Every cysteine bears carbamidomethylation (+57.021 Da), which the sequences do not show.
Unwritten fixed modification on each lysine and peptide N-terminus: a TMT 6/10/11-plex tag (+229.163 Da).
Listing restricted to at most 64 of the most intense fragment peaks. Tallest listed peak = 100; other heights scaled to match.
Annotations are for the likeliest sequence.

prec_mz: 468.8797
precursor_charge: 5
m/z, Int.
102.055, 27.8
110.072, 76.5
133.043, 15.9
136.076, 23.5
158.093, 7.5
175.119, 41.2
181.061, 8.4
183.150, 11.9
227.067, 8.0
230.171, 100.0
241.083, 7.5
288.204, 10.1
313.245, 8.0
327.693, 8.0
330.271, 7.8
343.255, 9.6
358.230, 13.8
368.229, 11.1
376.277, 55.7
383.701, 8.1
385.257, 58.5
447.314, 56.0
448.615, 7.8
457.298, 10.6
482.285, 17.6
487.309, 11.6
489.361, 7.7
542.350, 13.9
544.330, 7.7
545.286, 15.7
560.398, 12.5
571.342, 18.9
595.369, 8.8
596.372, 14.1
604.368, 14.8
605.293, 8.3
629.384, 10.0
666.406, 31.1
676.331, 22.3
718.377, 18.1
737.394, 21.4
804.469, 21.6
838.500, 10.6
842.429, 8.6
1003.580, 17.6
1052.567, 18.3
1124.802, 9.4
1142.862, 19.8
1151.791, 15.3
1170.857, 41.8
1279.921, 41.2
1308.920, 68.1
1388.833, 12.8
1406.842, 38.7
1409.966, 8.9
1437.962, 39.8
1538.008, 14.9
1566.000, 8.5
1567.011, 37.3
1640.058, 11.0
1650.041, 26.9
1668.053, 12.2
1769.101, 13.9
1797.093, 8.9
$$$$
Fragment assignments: [(230.171, "whole tag"), (110.072, "immonium H"), (385.257, "y3"), (1170.857, "b4"), (175.119, "y1"), (102.055, "immonium E"), (1142.862, "a4"), (133.043, "immonium C(cam)"), (545.286, "y4"), (1538.008, "a7"), (368.229, "y3-NH3"), (288.204, "y2"), (343.255, "b1"), (1566.000, "b7"), (158.093, "y1-NH3")]
First choice: LLKKHEETECPLR (99%)
Modifications: only the fixed ones
Formula: C95[13C]12H181N24[15N]3O28S
Bond coverage: 7 of 12
Source protein: TRAF-type zinc finger domain-containing protein 1 (TRAFD1, O14545)
Residues: 74-86
Precursor neutral mass: 2339.362 Da

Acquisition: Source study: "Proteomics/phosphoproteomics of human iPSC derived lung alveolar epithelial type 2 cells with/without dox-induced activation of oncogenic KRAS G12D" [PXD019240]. Sample: Homo sapiens. Sample details: strain: iPSC line with NKX2-1 GFP and SFTPC tdTomato reporters; material: iPSC-derived alveolar epithelial type 2 cells; genotype: doxycycline-inducible KRAS G12D in AAVS1; extract: whole proteome; tmt mix: doxycycline vs vehicle. The protease used was trypsin. Instrument used: Q Exactive HF-X. These are deconvoluted peaks, so an ion of higher charge, the precursor included, can appear at its 1+ m/z.